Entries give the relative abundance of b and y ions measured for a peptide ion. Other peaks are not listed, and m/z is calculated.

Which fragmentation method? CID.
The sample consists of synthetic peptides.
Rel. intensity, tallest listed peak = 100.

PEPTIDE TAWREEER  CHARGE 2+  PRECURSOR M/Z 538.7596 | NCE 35
• 975.464;1% y(7)
• 904.427;7% y(6)
• 902.400;100% b(7)
• 773.358;55% b(6)
• 718.348;1% y(5)
• 644.315;17% b(5)
• 562.247;17% y(4)
• 515.273;12% b(4)
• 488.236;7% y(7)^2+
• 452.717;8% y(6)^2+
• 433.204;18% y(3)
• 387.182;3% b(6)^2+
• 359.171;3% b(3)
• 304.162;40% y(2)
• 258.140;2% b(4)^2+
• 175.119;39% y(1)
• 173.092;2% b(2)

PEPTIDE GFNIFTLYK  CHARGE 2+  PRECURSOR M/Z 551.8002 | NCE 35
• 956.488;12% b(8)
• 898.503;59% y(7)
• 793.424;11% b(7)
• 784.460;29% y(6)
• 680.340;5% b(6)
• 671.376;100% y(5)
• 579.293;12% b(5)
• 524.308;26% y(4)
• 523.289;1% y(8)^2+
• 449.755;16% y(7)^2+
• 432.224;34% b(4)
• 423.260;7% y(3)
• 392.734;1% y(6)^2+
• 336.192;1% y(5)^2+
• 319.140;21% b(3)
• 310.176;15% y(2)
• 205.097;11% b(2)

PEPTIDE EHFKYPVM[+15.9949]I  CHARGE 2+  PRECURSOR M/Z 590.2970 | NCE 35
• 1050.544;1% y(8)
• 1048.492;1% b(8)
• 913.485;100% y(7)
• 901.457;25% b(7)
• 802.388;1% b(6)
• 766.417;44% y(6)
• 705.336;12% b(5)
• 638.322;37% y(5)
• 542.272;7% b(4)
• 525.776;47% y(8)^2+
• 524.750;94% b(8)^2+
• 475.258;61% y(4)
• 457.246;5% y(7)^2+
• 451.232;5% b(7)^2+
• 414.177;23% b(3)
• 401.698;1% b(6)^2+
• 383.712;1% y(6)^2+
• 378.206;4% y(3)
• 353.171;1% b(5)^2+
• 279.137;39% y(2)
• 267.109;31% b(2)

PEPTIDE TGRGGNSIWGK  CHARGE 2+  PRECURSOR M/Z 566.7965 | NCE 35
• 986.480;31% b(10)
• 974.517;1% y(9)
• 929.459;74% b(9)
• 818.416;9% y(8)
• 761.394;2% y(7)
• 743.379;100% b(8)
• 704.373;2% y(6)
• 630.295;11% b(7)
• 590.330;3% y(5)
• 543.263;8% b(6)
• 516.273;3% y(10)^2+
• 503.298;7% y(4)
• 493.744;10% b(10)^2+
• 487.762;3% y(9)^2+
• 465.233;9% b(9)^2+
• 429.220;2% b(5)
• 390.214;67% y(3)
• 381.201;1% y(7)^2+
• 372.199;5% b(4)
• 372.193;5% b(8)^2+
• 315.178;5% b(3)
• 272.135;1% b(6)^2+
• 215.114;1% b(5)^2+
• 204.134;21% y(2)
• 159.076;1% b(2)

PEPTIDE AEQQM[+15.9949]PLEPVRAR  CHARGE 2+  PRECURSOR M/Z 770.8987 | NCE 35
• 1366.678;8% b(12)
• 1295.641;6% b(11)
• 1212.652;1% y(10)
• 1139.540;4% b(10)
• 1084.593;3% y(9)
• 1040.472;1% b(9)
• 943.419;17% b(8)
• 937.558;25% y(8)
• 840.505;2% y(7)
• 814.376;6% b(7)
• 735.380;46% y(12)^2+
• 727.421;56% y(6)
• 670.859;84% y(11)^2+
• 648.324;8% b(11)^2+
• 604.240;17% b(5)
• 598.378;100% y(5)
• 501.326;3% y(4)
• 469.283;23% y(8)^2+
• 457.204;19% b(4)
• 420.756;2% y(7)^2+
• 402.257;6% y(3)
• 364.214;8% y(6)^2+
• 329.146;8% b(3)
• 246.156;6% y(2)